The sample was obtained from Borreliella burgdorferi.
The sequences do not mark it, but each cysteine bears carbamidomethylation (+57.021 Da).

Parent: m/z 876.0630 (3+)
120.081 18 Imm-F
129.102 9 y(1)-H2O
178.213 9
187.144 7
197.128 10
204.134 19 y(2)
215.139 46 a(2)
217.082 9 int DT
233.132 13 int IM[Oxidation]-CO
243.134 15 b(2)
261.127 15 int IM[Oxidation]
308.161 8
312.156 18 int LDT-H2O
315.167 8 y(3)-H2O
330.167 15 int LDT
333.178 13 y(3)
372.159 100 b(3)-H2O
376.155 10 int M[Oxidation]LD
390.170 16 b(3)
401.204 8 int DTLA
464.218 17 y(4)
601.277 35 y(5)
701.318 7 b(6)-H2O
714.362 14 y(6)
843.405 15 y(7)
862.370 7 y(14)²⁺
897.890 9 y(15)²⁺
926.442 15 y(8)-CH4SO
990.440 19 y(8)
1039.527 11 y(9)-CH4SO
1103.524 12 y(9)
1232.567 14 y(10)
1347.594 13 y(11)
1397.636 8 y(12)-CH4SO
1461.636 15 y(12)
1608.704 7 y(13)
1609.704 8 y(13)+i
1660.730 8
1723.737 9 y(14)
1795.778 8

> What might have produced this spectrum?
EIM[Oxidation]LDTLADFNDELM[Oxidation]ELHMEGK (confidence 99%)

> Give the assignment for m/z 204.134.
Peak at m/z 204.134, assigned y(2): the last 2 residues (GK), charge 1+.

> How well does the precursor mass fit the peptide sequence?
theoretical_mz=876.0622; error=+0.9 ppm.

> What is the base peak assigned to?
m/z 372.159 represents b(3)-H2O, namely the first 3 residues (EIM), charge 1+ after loss of water.

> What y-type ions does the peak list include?
y2, y3, y4, y5, y6, y7, y8, y9, y10, y11, y12, y13, y14 and y15.